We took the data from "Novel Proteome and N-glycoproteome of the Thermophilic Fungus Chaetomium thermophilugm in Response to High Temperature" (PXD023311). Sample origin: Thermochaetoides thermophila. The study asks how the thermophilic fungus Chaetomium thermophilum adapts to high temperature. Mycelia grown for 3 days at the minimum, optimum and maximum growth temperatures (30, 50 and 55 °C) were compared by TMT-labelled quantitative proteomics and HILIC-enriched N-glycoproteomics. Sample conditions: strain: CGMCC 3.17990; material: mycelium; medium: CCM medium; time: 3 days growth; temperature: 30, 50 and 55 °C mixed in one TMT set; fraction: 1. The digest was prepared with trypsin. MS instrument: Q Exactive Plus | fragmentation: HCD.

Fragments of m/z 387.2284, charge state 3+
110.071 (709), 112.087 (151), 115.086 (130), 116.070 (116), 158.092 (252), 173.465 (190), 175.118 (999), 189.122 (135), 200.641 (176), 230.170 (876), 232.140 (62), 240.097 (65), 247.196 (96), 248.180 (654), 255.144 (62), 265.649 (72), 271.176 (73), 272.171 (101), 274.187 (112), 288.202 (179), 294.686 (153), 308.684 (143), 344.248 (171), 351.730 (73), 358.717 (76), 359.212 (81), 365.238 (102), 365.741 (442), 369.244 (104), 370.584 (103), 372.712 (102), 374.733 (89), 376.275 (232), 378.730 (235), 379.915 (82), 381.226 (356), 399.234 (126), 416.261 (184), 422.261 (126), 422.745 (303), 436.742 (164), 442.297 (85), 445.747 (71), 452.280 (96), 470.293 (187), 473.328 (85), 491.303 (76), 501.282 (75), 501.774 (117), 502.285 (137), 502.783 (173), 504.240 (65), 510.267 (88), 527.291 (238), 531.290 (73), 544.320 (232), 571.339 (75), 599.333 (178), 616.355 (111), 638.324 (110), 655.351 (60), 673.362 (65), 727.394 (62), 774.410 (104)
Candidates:
1. [TMT6plex]-RTEQQLR	99%
Mods: a TMT 6/10/11-plex tag on the N-terminus
Elemental formula: C45[13C]4H87N16[15N]O15
Intensity explained: 43%
Backbone bonds with an ion: 6 of 6
Protein: Karyogamy protein (CTHT_0067470, G0SGT2)
Position in protein: 889-895
Residues the ladder does not order: none
Peak annotations:
110.071 709 ?
112.087 151 immonium R-NH3
115.086 130 ?
116.070 116 ?
158.092 252 y1-NH3
173.465 190 ?
175.118 999 y1
189.122 135 ?
200.641 176 ?
230.170 876 cleaved tag
232.140 62 ?
240.097 65 ?
247.196 96 ?
248.180 654 ?
255.144 62 ?
265.649 72 ?
271.176 73 y2-NH3
272.171 101 ?
274.187 112 ?
288.202 179 y2
294.686 153 ?
308.684 143 b3^2
344.248 171 ?
351.730 73 ?
358.717 76 ?
359.212 81 ?
365.238 102 ?
365.741 442 ?
369.244 104 ?
370.584 103 ?
372.712 102 b4^2
374.733 89 ?
376.275 232 ?
378.730 235 ?
379.915 82 ?
381.226 356 precursor-H2O^3
399.234 126 y3-NH3
416.261 184 y3
422.261 126 ?
422.745 303 ?
436.742 164 b5^2
442.297 85 ?
445.747 71 ?
452.280 96 ?
470.293 187 b2-NH3
473.328 85 ?
491.303 76 ?
501.282 75 ?
501.774 117 ?
502.285 137 ?
502.783 173 ?
504.240 65 ?
510.267 88 ?
527.291 238 y4-NH3
531.290 73 ?
544.320 232 y4
571.339 75 ?
599.333 178 b3-NH3
616.355 111 b3
638.324 110 ?
655.351 60 y5-H2O
673.362 65 y5
727.394 62 b4-NH3
774.410 104 y6